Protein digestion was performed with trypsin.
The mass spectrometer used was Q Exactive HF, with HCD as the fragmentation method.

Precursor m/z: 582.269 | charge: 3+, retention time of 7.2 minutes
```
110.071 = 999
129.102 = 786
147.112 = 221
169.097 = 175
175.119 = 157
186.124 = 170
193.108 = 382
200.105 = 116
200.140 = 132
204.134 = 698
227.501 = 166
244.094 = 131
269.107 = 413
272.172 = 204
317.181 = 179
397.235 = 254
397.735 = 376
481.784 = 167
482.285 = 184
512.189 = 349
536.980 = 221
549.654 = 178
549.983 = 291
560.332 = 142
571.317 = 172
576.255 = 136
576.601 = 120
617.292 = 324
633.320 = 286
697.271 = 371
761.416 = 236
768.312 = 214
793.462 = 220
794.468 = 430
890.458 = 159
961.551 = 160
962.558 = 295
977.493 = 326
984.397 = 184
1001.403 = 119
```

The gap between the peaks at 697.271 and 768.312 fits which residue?
With a residue mass of 71.037, alanine (A) matches the gap of 71.041.

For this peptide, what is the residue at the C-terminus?
Residue: lysine (K).

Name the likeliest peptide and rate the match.
HMENANASEKNESVGK
ID confidence: 99%
Other candidates: n/a

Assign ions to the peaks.
110.071,immonium H
129.102,y1-H2O
147.112,y1
186.124,y2-H2O
204.134,y2
244.094,EN internal
269.107,b2
512.189,b4
633.320,y6
697.271,b6
761.416,y7
768.312,b7
890.458,y8
977.493,y9

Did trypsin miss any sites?
Missed cleavage count: 1; located after K10.

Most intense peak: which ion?
The ion immonium H gives the peak at m/z 110.071; it corresponds to the immonium ion of histidine.

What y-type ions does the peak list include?
y1, y2, y6, y7, y8 and y9.